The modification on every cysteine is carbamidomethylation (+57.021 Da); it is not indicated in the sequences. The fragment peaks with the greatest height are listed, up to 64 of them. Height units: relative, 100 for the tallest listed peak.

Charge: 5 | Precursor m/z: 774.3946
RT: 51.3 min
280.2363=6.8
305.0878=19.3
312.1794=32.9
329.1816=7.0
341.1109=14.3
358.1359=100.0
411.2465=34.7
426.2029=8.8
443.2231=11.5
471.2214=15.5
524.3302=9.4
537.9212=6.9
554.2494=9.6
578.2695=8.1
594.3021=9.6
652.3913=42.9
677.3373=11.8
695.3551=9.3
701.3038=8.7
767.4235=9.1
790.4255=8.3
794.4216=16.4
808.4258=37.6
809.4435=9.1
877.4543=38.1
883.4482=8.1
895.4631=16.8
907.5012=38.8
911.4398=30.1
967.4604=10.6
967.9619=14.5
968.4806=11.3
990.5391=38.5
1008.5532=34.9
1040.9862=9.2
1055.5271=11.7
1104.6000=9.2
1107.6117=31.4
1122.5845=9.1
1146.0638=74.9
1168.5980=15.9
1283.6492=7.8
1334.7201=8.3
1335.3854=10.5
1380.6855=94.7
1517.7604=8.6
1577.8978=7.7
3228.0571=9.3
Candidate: NENITVVGGHSGVTIVPLFSQSNHPDLSSNDQLVHR
ID confidence: 90%
Modified residues: none | Error: +1.7 ppm | Explained intensity: 55% | Cleavages seen: 16 of 35 | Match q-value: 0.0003 | Protein match: Malate dehydrogenase (SMACR_08400, A0A8S8ZBS2) | Residues: 186-221 | Order not fixed by the main ion series: N1-N3, T5-V16, P17-L18, S20-N23, S29-N30, H35-R36
Assigned peaks:
mz,ion
312.1794,y2
329.1816,NIT internal
341.1109,b3-NH3
358.1359,b3
411.2465,y3
443.2231,a4
471.2214,b4
524.3302,y4
554.2494,b5-H2O
652.3913,y5
767.4235,y6
967.4604,y17(2+)
967.9619,y17(2+)+i
968.4806,y8
1040.9862,y18(2+)
1055.5271,y9
1146.0638,y20(2+)
1168.5980,y10
1283.6492,y11
1380.6855,y12
1517.7604,y13

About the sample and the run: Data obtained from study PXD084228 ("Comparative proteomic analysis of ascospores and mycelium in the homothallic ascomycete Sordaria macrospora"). Organism: Sordaria macrospora. Conditions of this sample: genotype: wild type; medium: SWG medium. enzyme=trypsin. Note that the data were acquired on Q Exactive HF with HCD fragmentation.